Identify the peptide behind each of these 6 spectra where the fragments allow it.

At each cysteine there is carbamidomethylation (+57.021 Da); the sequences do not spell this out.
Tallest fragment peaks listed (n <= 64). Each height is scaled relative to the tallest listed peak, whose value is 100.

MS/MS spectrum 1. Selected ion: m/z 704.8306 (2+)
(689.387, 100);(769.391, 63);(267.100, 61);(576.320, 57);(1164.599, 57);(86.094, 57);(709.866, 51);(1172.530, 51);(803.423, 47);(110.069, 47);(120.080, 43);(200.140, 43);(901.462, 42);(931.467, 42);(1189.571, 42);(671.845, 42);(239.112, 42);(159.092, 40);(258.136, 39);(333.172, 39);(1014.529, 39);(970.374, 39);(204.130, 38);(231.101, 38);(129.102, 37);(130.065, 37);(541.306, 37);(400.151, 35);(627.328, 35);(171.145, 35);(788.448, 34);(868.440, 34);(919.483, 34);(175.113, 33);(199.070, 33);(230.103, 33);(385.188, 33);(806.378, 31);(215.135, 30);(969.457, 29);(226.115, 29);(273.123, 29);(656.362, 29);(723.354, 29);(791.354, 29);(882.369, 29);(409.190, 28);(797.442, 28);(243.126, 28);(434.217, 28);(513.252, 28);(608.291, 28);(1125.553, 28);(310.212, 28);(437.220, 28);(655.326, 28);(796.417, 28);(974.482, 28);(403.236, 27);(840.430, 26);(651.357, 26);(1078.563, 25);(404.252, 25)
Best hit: not identified

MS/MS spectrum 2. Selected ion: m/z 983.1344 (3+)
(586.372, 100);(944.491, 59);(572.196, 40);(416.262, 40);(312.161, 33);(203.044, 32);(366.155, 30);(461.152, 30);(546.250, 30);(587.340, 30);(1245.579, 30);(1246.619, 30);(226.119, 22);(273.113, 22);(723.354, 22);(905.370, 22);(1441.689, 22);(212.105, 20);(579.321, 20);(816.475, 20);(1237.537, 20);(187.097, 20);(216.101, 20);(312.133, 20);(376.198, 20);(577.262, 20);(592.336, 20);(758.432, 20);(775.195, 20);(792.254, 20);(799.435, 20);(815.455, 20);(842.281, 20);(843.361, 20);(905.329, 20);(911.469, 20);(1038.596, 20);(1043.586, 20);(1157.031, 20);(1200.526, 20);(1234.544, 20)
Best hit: unknown

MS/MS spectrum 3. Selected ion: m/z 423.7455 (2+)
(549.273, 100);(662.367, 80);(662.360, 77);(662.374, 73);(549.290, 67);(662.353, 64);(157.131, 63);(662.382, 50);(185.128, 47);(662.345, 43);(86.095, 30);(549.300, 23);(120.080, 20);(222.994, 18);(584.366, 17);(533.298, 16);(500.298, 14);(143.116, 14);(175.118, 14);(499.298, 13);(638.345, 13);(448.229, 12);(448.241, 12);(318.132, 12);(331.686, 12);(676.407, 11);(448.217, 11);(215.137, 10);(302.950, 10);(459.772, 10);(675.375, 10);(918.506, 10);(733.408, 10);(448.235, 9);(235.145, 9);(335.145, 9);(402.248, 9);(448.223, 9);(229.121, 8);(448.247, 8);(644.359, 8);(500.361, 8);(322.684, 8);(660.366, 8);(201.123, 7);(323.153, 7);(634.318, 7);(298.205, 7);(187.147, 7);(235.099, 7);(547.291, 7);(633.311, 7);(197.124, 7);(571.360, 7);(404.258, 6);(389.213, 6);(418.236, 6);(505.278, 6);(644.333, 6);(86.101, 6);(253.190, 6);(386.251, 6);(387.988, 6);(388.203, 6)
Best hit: AIITICR
Confidence: more likely than not, 75%
Runners-up: none close
Labelled peaks:
(549.273, 100) [?];(662.367, 80) [y5];(662.360, 77) [?];(662.374, 73) [?];(549.290, 67) [y4];(662.353, 64) [?];(157.131, 63) [a2];(662.382, 50) [?];(185.128, 47) [b2];(662.345, 43) [?];(86.095, 30) [immonium L/I];(549.300, 23) [?];(120.080, 20) [?];(222.994, 18) [?];(584.366, 17) [?];(533.298, 16) [?];(500.298, 14) [?];(143.116, 14) [?];(175.118, 14) [y1];(499.298, 13) [?];(638.345, 13) [?];(448.229, 12) [?];(448.241, 12) [?];(318.132, 12) [?];(331.686, 12) [y5²⁺];(676.407, 11) [?];(448.217, 11) [?];(215.137, 10) [?];(302.950, 10) [?];(459.772, 10) [?];(675.375, 10) [?];(918.506, 10) [?];(733.408, 10) [?];(448.235, 9) [y3];(235.145, 9) [?];(335.145, 9) [y2];(402.248, 9) [?];(448.223, 9) [?];(229.121, 8) [?];(448.247, 8) [?];(644.359, 8) [y5-H2O];(500.361, 8) [?];(322.684, 8) [y5-H2O²⁺];(660.366, 8) [?];(201.123, 7) [?];(323.153, 7) [?];(634.318, 7) [?];(298.205, 7) [?];(187.147, 7) [?];(235.099, 7) [?];(547.291, 7) [?];(633.311, 7) [?];(197.124, 7) [?];(571.360, 7) [?];(404.258, 6) [?];(389.213, 6) [?];(418.236, 6) [?];(505.278, 6) [?];(644.333, 6) [?];(86.101, 6) [?];(253.190, 6) [?];(386.251, 6) [?];(387.988, 6) [?];(388.203, 6) [?]

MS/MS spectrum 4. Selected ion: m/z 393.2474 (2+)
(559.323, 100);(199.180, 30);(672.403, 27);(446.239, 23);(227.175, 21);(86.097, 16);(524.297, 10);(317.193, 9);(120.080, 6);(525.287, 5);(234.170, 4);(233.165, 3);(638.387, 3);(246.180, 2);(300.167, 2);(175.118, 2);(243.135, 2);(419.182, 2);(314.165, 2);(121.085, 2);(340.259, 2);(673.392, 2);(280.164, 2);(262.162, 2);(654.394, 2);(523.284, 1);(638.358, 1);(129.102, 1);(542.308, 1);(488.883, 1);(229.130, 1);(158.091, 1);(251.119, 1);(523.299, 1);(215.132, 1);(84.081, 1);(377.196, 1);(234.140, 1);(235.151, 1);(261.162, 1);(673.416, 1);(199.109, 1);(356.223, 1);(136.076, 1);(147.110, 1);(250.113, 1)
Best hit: ILLEAAR
Confidence: about even, 40%
Runners-up: ILIEAAR - about even, 40%
Mass alone cannot separate the I and L versions.
Labelled peaks, assuming the first:
(559.323, 100) [y5];(199.180, 30) [a2];(672.403, 27) [y6];(446.239, 23) [y4];(227.175, 21) [b2];(86.097, 16) [immonium L/I];(524.297, 10) [?];(317.193, 9) [y3];(120.080, 6) [?];(525.287, 5) [?];(234.170, 4) [?];(233.165, 3) [?];(638.387, 3) [?];(246.180, 2) [?];(300.167, 2) [y3-NH3];(175.118, 2) [y1];(243.135, 2) [int. LE];(419.182, 2) [?];(314.165, 2) [?];(121.085, 2) [?];(340.259, 2) [b3];(673.392, 2) [?];(280.164, 2) [y5²⁺];(262.162, 2) [?];(654.394, 2) [y6-H2O];(523.284, 1) [?];(638.358, 1) [?];(129.102, 1) [?];(542.308, 1) [?];(488.883, 1) [?];(229.130, 1) [y2-NH3];(158.091, 1) [y1-NH3];(251.119, 1) [?];(523.299, 1) [?];(215.132, 1) [?];(84.081, 1) [?];(377.196, 1) [?];(234.140, 1) [?];(235.151, 1) [?];(261.162, 1) [?];(673.416, 1) [?];(199.109, 1) [?];(356.223, 1) [?];(136.076, 1) [?];(147.110, 1) [?];(250.113, 1) [?]

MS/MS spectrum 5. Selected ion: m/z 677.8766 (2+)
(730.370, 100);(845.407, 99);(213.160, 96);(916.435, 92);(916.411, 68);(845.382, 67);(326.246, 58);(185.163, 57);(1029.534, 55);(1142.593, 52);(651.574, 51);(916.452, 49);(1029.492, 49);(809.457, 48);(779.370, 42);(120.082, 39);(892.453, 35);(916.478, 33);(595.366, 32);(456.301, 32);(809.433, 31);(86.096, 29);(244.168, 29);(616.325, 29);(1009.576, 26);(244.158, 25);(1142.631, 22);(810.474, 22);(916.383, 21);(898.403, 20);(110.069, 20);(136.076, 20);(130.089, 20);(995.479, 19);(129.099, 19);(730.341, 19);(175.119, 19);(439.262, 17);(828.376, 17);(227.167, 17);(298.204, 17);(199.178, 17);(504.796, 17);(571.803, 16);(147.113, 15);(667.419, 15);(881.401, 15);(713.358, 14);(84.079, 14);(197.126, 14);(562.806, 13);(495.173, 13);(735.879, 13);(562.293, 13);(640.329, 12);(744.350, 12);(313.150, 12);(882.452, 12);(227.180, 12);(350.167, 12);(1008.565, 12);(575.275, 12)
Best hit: no peptide assigned

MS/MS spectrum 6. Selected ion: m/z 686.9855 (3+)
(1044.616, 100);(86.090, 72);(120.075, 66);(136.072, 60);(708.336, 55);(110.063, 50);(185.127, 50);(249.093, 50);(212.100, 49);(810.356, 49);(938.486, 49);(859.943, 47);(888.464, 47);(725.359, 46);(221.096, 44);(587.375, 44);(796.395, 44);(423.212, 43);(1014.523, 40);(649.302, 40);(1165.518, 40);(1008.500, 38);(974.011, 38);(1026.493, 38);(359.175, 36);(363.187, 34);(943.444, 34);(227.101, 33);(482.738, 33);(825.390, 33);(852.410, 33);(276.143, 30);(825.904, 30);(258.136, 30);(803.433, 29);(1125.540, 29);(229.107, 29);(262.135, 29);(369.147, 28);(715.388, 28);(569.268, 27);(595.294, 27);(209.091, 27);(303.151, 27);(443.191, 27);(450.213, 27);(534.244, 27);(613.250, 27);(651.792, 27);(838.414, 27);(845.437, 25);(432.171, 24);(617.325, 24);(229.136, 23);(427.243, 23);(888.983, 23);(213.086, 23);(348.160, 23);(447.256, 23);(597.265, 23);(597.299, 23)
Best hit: unassigned

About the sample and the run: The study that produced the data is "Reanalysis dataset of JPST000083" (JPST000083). This one is from Homo sapiens. Deep proteome profiling of a human induced pluripotent stem cell line by single-shot LC-MS/MS on a two-meter monolithic silica C18 capillary column without prefractionation. there are no experimental groups. The proteins were cleaved with trypsin. Data were collected on TripleTOF 5600.